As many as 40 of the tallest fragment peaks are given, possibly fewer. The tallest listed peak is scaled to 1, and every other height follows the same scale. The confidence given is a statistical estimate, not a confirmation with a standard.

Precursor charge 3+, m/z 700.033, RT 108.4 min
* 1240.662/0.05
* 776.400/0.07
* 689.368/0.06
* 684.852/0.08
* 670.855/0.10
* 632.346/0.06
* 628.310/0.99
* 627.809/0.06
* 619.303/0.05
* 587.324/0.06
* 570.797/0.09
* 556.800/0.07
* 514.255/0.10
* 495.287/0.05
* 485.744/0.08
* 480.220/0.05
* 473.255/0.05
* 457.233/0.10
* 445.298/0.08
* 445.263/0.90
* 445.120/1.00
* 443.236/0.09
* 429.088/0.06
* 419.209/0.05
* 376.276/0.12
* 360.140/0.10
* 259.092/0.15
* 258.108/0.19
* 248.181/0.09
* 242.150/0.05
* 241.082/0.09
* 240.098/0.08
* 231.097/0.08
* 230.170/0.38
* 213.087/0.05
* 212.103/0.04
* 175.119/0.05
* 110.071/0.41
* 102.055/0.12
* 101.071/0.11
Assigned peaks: 495.287 (b2 +(tmt)-HQ), 632.346 (b3 +H), 689.368 (b4 +G), 776.400 (b5 +S), 457.233 (b6++ +H), 485.744 (b7++ +G), 514.255 (b8++ +G), 570.797 (b9++ +L), 628.310 (b10++ +D), 684.852 (b11++ +I), 258.108 (y2-H2O), 259.092 (y2-NH3), 619.303 (b10-H2O++), 101.071 (imm Q), 102.055 (imm E), 110.071 (imm H), 230.170 (whole tag)
Match: (tmt)-HQHGSHGGLDIVIIEQE
How sure: 99%
Mods: a TMT 6/10/11-plex tag on the N-terminus; Molecular formula: C88[13C]4H145N26[15N]O29; Calculated monoisotopic mass: 2097.0806 Da; Matched intensity: 48%; Backbone bonds with an ion: 10 of 16; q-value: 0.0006; Protein: Semenogelin-1 (SEMG1, P04279); Species: Homo sapiens; Peptide ends: one end was not made by the enzyme

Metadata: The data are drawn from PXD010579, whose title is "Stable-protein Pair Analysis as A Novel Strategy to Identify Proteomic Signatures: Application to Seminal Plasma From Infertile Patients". The specimen is from Homo sapiens. The sample: material: seminal plasma. Cleaved with trypsin. MS instrument: LTQ Orbitrap Velos | fragmentation: HCD.